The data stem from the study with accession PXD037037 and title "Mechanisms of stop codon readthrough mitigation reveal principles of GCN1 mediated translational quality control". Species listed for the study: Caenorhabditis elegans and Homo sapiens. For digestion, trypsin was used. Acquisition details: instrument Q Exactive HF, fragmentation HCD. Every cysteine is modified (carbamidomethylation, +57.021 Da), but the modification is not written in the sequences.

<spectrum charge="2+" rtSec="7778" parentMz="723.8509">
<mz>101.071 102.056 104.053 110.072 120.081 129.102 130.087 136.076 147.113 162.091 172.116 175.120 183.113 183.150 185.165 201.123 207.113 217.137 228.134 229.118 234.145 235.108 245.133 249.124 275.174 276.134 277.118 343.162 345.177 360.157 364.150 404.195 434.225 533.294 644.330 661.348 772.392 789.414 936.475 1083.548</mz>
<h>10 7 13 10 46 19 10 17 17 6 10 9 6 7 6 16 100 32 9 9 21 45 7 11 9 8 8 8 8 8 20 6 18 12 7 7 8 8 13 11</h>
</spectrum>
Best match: SFEFFQQVAESK
Confidence: 99%
Calculated mass: 1445.6827 Da | Error: +3.1 ppm | Intensity explained: 71% | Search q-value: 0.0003 | Protein: 5'-3' exoribonuclease 2 homolog (xrn-2, Q9U299) | Position in protein: 718-729 | Taxon: Caenorhabditis elegans | Order taken from the database: S1-F2, A9-E10
Marked peaks: y1 147.113, y2 234.145, y4 434.225, y5 533.294, y6 661.348, y7 789.414, y8 936.475, y9 1083.548, b2 235.108, b3 364.150, y1-H2O 129.102, y1-NH3 130.087, y3-H2O 345.177, y6-NH3 644.330, y7-NH3 772.392, a2 207.113, int(QV) 228.134, int(FE-CO) 249.124, int(FQ) 276.134, int(FE) 277.118, int(FQQ) 404.195, imm Q 101.071, imm E 102.056, imm F 120.081